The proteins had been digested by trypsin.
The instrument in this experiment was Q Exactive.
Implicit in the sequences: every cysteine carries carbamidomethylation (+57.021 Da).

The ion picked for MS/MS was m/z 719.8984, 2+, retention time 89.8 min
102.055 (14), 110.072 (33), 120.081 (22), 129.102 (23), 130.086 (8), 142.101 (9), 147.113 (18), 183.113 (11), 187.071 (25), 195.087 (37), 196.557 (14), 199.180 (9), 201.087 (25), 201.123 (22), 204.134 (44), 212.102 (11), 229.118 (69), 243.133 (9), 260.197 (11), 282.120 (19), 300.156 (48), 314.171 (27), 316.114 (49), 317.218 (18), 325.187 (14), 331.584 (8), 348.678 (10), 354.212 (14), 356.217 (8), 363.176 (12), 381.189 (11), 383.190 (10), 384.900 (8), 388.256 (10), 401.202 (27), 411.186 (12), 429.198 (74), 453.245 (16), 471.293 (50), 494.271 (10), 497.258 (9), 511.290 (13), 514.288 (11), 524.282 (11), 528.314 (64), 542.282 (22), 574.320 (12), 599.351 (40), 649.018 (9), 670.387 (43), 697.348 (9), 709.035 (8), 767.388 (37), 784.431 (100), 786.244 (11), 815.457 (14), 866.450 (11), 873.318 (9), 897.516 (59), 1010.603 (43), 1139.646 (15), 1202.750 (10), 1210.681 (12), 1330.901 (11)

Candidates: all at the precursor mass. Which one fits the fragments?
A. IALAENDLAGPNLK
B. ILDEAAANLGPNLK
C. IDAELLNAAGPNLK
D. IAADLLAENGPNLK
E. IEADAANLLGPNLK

The answer is C.

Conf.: 0.99
Matched peaks: y1 = 147.113, y2 = 260.197, y4 = 471.293, y5 = 528.314, y6 = 599.351, y7 = 670.387, y8 = 784.431, y9 = 897.516, y10 = 1010.603, y11 = 1139.646, y12 = 1210.681, b2 = 229.118, b3 = 300.156, b4 = 429.198, b5 = 542.282, y1-H2O = 129.102, y1-NH3 = 130.086, y5-NH3 = 511.290, b4-H2O = 411.186, a2 = 201.123, a4 = 401.202, a5 = 514.288, int(DA) = 187.071, int(AE) = 201.087, int(PN) = 212.102, int(EL) = 243.133, int(AEL) = 314.171, int(DAE) = 316.114, int(PNL) = 325.187, int(ELL) = 356.217, imm E = 102.055
Apparently also in the isolation window: HGSVIMAAVGEAIGK [z=2] - b2 = 195.087, y2 = 204.134, b3 = 282.120, y3 = 317.218, b4 = 381.189, y4 = 388.256, b5 = 494.271, y6 = 574.320, b8 = 767.388, y9 = 815.457, b9 = 866.450